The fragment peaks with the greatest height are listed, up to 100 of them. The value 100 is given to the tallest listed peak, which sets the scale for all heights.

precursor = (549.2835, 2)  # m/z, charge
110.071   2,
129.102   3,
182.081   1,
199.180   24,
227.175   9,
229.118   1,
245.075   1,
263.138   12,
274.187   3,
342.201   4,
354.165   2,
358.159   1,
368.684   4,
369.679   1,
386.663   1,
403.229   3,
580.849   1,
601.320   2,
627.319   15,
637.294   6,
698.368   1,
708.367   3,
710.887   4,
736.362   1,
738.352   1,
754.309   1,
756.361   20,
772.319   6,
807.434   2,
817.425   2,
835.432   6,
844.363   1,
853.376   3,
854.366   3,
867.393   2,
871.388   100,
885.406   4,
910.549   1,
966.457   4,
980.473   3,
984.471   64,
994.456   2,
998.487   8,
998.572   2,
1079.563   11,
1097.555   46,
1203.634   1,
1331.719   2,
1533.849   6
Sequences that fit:
- ILDESHERV | almost certain
Formula: C46H76N14O17 | Theoretical neutral mass: 1096.5513 Da | Precursor error: +1.1 ppm | Cleavages seen: 7 of 8 | Protein match: U6 snRNA-associated Sm-like protein LSm8 (LSM8, O95777) | Residues: 37-45
What each peak is: y2 +RV = 274.187, y3 +E = 403.229, y5 +SH = 627.319, y6 +E = 756.361, y7 +D = 871.388, y8 +L = 984.471, b2 +IL = 227.175, b3 +D = 342.201, b8 = 980.473, y6-H2O = 738.352, y6-H2O++ = 369.679, y7-H2O = 853.376, y7-NH3 = 854.366, y8-H2O = 966.457, a2 = 199.180, precursor = 1097.555, int. LD = 229.118, int. DE = 245.075, int. LDE = 358.159, immonium H = 110.071

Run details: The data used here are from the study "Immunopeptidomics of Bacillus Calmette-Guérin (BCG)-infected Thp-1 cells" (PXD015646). Recorded for this sample: organism: Homo sapiens infected with Mycobacterium bovis BCG; strain: THP-1; material: macrophage-like cells (PMA-differentiated); treatment: infection with BCG-GFP; extract: HLA class I-bound peptides (W6/32 immunoprecipitation); fraction: pooled odd HPLC fractions. No protease digestion was performed before the peptides were measured. Measurements were performed with Orbitrap Fusion Lumos as the instrument.